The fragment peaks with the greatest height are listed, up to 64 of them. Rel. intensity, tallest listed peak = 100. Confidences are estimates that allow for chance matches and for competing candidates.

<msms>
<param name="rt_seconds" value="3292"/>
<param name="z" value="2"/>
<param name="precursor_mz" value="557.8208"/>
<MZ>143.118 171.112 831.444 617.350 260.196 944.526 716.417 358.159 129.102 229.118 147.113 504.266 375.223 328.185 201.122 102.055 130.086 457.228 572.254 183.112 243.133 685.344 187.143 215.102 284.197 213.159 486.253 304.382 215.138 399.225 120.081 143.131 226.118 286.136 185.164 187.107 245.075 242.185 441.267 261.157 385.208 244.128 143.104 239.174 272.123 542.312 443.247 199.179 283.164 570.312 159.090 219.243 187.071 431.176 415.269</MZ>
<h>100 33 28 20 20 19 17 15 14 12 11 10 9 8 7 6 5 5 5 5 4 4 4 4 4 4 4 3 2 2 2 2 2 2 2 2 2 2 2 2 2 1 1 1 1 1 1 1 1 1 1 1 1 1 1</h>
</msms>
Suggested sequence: GILDVLEDLK - 0.99
Modified residues: none
Elemental formula: C50H87N11O17
Share of listed intensity explained: 89%
Stretches of unproven order: G1-I2
Peak identities:
m/z 102.055: immonium E
m/z 129.102: y1-H2O+
m/z 130.086: y1-NH3+
m/z 143.118: a2+
m/z 147.113: y1+
m/z 171.112: b2+
m/z 185.164: internal VL-CO
m/z 187.107: internal DV-CO
m/z 201.122: internal LD-CO
m/z 213.159: internal VL
m/z 215.102: internal DV
m/z 215.138: internal LE-CO
m/z 229.118: internal LD
m/z 242.185: y2-H2O+
m/z 243.133: internal LE
m/z 245.075: internal ED
m/z 260.196: y2+
m/z 284.197: b3+
m/z 328.185: internal LDV
m/z 358.159: internal LED
m/z 375.223: y3+
m/z 399.225: b4+
m/z 441.267: internal ILDV
m/z 457.228: internal DVLE
m/z 486.253: y4-H2O+
m/z 504.266: y4+
m/z 617.350: y5+
m/z 716.417: y6+
m/z 831.444: y7+
m/z 944.526: y8+

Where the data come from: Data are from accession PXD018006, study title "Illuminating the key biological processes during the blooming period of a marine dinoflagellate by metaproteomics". Source species: Prorocentrum donghaiense. Sample details: material: cells (field phytoplankton); setting: coastal sea, dinoflagellate bloom area; extract: tryptic peptides, high-pH reversed-phase fraction. Protease used: trypsin. Fragment spectra were generated by HCD and measured on Q Exactive HF.